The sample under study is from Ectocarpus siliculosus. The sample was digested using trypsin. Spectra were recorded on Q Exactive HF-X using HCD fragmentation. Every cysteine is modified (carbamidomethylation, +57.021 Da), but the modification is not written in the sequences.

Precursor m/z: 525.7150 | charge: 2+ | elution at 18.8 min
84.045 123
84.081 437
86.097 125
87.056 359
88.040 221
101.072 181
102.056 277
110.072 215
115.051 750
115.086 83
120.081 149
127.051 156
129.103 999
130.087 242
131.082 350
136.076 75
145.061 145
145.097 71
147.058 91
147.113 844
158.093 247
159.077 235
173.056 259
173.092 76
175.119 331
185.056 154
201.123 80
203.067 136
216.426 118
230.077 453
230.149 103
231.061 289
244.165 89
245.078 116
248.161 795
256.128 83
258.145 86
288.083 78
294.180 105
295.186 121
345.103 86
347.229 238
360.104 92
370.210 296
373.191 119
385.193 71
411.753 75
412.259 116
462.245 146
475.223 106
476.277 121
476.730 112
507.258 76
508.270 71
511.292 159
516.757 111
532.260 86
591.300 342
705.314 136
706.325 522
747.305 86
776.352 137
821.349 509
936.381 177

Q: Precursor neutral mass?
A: The m/z less the proton mass (1.00728), all multiplied by 2, is 1049.415 Da.

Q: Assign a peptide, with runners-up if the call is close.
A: GGDDDDEVTK
Confidence: very strong

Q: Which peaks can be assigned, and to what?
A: 129.103 = y1-H2O; 147.113 = y1; 248.161 = y2; 115.051 = b2; 706.325 = y6; 821.349 = y7; 230.077 = b3; 84.081 = imm. K-NH3; 87.056 = a2; 591.300 = y5; 231.061 = int. DD; 102.056 = imm. E; 173.056 = int. GD; 130.087 = y1-NH3; 347.229 = y3; 88.040 = imm. D; 936.381 = y8; 145.061 = int. GD-CO; 203.067 = int. DD-CO; 84.045 = imm. E-H2O; 476.277 = y4; 245.078 = int. DE; 230.149 = y2-H2O; 360.104 = int. DDE; 345.103 = b4; 201.123 = int. VT; 288.083 = int. GDD

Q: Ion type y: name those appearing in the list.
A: y1, y2, y3, y4, y5, y6, y7 and y8.

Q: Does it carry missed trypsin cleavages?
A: Count: 0.

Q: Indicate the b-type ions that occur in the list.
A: b2, b3 and b4.